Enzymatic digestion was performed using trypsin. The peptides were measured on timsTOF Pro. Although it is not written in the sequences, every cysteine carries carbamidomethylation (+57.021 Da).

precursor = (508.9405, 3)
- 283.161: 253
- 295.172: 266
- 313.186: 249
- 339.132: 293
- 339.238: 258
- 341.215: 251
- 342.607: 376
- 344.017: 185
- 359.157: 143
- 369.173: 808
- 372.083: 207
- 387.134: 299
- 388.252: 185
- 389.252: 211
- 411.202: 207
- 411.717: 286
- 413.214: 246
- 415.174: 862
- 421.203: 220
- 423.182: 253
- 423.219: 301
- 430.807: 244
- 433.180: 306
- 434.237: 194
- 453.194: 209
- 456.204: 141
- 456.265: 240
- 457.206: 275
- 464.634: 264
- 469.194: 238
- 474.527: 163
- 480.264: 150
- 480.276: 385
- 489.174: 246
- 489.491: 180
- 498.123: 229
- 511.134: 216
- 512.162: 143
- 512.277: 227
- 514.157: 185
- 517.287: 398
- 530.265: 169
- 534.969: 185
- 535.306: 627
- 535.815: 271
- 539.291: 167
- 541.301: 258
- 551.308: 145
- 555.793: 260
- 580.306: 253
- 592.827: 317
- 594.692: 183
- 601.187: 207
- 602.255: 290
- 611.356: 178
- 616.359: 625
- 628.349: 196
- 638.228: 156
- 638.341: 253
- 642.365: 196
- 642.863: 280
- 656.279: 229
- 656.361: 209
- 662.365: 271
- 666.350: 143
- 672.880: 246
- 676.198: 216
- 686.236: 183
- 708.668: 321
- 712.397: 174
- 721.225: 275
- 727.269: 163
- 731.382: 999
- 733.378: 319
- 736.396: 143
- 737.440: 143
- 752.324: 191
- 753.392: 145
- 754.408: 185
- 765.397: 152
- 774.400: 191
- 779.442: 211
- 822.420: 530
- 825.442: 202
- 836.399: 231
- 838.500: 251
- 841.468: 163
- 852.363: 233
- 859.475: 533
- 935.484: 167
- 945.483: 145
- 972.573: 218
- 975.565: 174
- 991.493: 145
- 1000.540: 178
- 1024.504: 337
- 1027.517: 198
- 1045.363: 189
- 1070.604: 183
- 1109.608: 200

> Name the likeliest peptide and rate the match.
SPGVDPLKDVEALGK - 99%

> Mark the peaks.
y(4) 388.252; y(5) 517.287; y(6) 616.359; y(7) 731.382; y(8) 859.475; y(9) 972.573; y(10)++ 535.306; y(11)++ 592.827; y(12)++ 642.365; b(5) 456.204; b(7) 666.350; y(8)-H2O 841.468; y(13)-NH3++ 662.365; b(10)-NH3 991.493; a(7) 638.341; y(12)++ isotope 642.863

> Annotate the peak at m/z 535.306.
It is y(10)++ at m/z 535.306: the last 10 residues (PLKDVEALGK), charge 2+.